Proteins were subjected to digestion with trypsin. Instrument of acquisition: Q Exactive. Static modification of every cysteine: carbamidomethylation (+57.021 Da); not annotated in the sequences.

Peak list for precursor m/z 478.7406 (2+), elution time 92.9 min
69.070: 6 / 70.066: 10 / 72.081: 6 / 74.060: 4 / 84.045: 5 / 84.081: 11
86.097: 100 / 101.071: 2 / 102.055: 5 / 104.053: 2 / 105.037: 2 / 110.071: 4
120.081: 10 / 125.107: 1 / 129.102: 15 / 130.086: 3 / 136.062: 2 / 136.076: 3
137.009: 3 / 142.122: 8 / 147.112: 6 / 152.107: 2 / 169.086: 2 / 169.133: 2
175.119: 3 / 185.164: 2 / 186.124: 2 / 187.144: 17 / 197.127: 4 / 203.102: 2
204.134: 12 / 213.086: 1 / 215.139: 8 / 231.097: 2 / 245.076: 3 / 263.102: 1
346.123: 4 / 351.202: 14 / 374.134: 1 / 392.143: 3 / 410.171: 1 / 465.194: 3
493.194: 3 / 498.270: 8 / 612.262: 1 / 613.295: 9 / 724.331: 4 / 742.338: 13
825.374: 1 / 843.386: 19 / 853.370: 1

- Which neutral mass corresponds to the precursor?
  Computed: 955.467 Da. Method: (m/z − 1.00728) × 2.

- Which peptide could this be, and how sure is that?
  ITEDFFGK
Confidence: high

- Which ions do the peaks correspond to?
  Imm-T = 74.060, Imm-E-H2O = 84.045, Imm-K-NH3 = 84.081, Imm-L/I = 86.097, Imm-E = 102.055, Imm-F = 120.081, y1-H2O = 129.102, y1-NH3 = 130.086, y1 = 147.112, y2-H2O = 186.124, a2 = 187.144, b2-H2O = 197.127, int TE-CO = 203.102, y2 = 204.134, int TE-H2O = 213.086, b2 = 215.139, int TE = 231.097, int ED = 245.076, int DF = 263.102, int TED = 346.123, y3 = 351.202, int EDF-H2O = 374.134, int EDF = 392.143, int DFF = 410.171, int TEDF = 493.194, y4 = 498.270, y5 = 613.295, y6-H2O = 724.331, y6 = 742.338, y7-H2O = 825.374, y7 = 843.386